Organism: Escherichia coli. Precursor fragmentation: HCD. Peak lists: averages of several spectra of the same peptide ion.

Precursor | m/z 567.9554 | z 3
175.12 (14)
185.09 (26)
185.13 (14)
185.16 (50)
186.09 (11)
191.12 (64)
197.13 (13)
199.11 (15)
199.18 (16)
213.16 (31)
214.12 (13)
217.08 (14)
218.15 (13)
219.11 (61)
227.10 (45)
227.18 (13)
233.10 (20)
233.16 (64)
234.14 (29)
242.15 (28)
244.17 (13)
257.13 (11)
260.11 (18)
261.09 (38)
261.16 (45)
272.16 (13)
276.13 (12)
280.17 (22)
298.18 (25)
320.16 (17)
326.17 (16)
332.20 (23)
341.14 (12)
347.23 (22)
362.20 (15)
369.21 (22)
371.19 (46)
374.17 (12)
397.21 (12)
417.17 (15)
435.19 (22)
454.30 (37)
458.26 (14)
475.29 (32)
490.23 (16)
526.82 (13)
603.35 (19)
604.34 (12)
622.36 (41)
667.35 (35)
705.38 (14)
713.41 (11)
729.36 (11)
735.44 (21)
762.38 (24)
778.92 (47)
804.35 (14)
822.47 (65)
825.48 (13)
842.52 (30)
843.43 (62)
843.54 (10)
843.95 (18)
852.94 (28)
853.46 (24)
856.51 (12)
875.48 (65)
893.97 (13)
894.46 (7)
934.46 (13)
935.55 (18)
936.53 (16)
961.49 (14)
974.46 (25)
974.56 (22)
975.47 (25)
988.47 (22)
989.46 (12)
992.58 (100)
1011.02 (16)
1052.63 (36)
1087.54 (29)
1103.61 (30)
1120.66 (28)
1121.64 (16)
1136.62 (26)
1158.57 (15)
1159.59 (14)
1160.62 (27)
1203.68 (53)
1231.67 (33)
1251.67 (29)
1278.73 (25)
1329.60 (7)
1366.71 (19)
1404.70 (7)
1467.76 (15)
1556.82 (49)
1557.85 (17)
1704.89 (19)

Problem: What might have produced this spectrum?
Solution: AFTDM[+15.9949]QGLSLFQLSK
Probability correct: 99%

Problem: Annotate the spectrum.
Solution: 191.12 [a2] | 219.11 [b2] | 234.14 [y2] | 320.16 [b3] | 347.23 [y3] | 417.17 [b4-H2O] | 435.19 [b4] | 458.26 [y4-NH3] | 475.29 [y4] | 622.36 [y5] | 735.44 [y6] | 822.47 [y7] | 935.55 [y8] | 974.56 [y9-H2O] | 992.58 [y9] | 1103.61 [y10-NH3] | 1203.68 [y11-CH4SO]

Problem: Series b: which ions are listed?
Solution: b2, b3 and b4.